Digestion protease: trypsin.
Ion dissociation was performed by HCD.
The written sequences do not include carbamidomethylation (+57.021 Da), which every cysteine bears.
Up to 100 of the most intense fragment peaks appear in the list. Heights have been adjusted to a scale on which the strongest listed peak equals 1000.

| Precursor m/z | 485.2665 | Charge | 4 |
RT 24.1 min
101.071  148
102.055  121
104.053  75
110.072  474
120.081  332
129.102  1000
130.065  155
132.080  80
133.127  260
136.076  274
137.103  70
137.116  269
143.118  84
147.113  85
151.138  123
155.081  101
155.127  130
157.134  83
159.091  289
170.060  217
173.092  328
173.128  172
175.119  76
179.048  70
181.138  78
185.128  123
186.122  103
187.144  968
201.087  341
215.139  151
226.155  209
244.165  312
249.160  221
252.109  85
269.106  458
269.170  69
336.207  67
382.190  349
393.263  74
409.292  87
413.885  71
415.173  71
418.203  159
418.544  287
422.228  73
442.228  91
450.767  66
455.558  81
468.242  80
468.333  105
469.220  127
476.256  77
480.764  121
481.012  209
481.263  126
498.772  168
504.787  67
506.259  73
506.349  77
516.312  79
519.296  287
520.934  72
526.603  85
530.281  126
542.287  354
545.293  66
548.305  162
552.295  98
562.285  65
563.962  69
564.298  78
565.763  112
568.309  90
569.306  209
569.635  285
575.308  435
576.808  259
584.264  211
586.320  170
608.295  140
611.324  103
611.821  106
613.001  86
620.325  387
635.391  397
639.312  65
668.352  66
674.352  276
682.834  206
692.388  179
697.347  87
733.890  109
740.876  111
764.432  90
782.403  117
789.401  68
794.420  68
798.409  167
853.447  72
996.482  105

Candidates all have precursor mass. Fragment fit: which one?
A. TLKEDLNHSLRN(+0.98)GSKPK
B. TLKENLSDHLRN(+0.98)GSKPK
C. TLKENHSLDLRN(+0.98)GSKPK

The answer is B, TLKENLSDHLRN(+0.98)GSKPK. The b and y ion matches total 10 for A, 14 for B and 10 for C.

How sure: high
Matched peaks:
  147.113 y1
  244.165 y2
  516.312 y5
  450.767 y8²⁺
  519.296 y9²⁺
  576.808 y10²⁺
  620.325 y11²⁺
  413.885 y11³⁺
  733.890 y13²⁺
  798.409 y14²⁺
  575.308 y15³⁺
  613.001 y16³⁺
  215.139 b2
  586.320 b5
  129.102 y1-H2O
  226.155 y2-H2O
  611.324 y11-H2O²⁺
  668.352 y12-NH3²⁺
  789.401 y14-H2O²⁺
  853.447 y15-H2O²⁺
  568.309 b5-H2O
  442.228 b8-H2O²⁺
  187.144 a2
  480.764 precursor-H2O⁴⁺
  481.012 precursor-NH3⁴⁺
  102.055 imm. E
  110.072 imm. H
  481.263 precursor-NH3⁴⁺+i
  611.821 y11-H2O²⁺+i